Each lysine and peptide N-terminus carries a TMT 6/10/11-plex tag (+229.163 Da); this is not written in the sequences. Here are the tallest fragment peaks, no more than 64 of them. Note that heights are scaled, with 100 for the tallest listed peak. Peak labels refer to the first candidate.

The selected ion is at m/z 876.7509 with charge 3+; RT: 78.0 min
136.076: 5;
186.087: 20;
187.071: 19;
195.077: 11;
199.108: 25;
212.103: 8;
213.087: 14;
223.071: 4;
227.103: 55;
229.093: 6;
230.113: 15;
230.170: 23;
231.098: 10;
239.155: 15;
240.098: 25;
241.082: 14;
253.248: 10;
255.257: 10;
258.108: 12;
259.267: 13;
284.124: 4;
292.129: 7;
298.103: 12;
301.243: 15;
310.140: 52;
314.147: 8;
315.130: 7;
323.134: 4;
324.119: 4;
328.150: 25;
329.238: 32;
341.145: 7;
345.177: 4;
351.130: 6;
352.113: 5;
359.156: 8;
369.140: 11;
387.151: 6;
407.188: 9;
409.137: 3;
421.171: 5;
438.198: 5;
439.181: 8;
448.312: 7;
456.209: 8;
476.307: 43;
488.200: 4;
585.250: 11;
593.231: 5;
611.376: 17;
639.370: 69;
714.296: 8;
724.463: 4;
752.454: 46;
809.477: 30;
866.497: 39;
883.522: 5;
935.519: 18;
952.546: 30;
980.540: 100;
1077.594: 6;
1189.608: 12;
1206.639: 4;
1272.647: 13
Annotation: 329.238 -> b1; 476.307 -> b2; 639.370 -> b3; 752.454 -> b4; 809.477 -> b5; 866.497 -> b6; 980.540 -> b7; 1077.594 -> b8; 1206.639 -> b9; 186.087 -> y2-18; 187.071 -> y2-17; 314.147 -> y3-18; 315.130 -> y3-17; 1189.608 -> b9-17; 301.243 -> a1; 448.312 -> a2; 611.376 -> a3; 724.463 -> a4; 952.546 -> a7; 199.108 -> int. PE-28; 212.103 -> int. NP; 213.087 -> int. ET-18; 227.103 -> int. PE; 229.093 -> int. GGN; 230.113 -> int. TQ; 231.098 -> int. ET; 240.098 -> int. QE-18; 258.108 -> int. QE; 310.140 -> int. PET-18; 323.134 -> int. NPE-18; 328.150 -> int. PET; 341.145 -> int. NPE; 359.156 -> int. ETQ; 369.140 -> int. QEE-18; 387.151 -> int. QEE; 456.209 -> int. PETQ; 488.200 -> int. ETQE; 585.250 -> int. PETQE; 714.296 -> int. PETQEE; 136.076 -> imm. Y; 230.170 -> cleaved tag
Proposed sequence: VFYLGGNPETEFPETQEEQQG, probable, 90%
Chemical formula: C114[13C]4H171N26[15N]O41
Calculated mass: 2627.2230 Da
Backbone bonds with an ion: 9 of 20
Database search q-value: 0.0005
Residues whose order the peaks leave open: T10-G21

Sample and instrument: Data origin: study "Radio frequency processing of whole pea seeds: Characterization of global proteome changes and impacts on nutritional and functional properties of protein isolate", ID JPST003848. The biological source of the sample is Lathyrus oleraceus subsp. oleraceus. Experimental condition: material: seed protein isolate. Enzyme: trypsin. MS instrument: Q Exactive.